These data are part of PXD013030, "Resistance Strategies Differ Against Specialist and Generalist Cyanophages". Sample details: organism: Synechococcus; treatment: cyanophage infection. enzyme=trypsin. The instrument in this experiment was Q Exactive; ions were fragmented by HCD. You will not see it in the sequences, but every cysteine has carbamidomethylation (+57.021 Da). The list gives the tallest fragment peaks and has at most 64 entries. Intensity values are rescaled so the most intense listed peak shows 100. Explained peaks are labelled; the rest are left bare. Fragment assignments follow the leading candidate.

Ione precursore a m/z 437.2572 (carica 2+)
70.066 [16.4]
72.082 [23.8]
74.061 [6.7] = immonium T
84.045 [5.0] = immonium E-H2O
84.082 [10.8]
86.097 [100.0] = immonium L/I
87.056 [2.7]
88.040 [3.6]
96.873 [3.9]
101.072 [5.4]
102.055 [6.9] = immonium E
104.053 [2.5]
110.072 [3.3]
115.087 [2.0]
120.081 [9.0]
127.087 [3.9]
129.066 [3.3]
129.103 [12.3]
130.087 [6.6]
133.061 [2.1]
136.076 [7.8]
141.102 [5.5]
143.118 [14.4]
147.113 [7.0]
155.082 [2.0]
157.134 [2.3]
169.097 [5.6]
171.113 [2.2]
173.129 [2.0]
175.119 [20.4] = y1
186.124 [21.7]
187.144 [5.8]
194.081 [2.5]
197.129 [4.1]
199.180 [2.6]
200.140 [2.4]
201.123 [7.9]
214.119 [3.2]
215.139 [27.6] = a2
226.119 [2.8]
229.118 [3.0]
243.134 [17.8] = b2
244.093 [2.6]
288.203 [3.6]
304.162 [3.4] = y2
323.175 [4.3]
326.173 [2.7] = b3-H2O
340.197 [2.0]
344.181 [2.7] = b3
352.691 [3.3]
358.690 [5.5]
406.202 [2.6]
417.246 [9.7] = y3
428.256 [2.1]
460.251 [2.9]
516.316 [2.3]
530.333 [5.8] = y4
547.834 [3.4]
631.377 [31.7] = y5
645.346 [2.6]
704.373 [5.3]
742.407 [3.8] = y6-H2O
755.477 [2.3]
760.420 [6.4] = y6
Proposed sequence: LETILER (0.99)
Formula: C38H68N10O13; Precursor error: +3.6 ppm; Bonds covered: 6 of 6; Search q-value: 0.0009; Order not shown by the fragments: none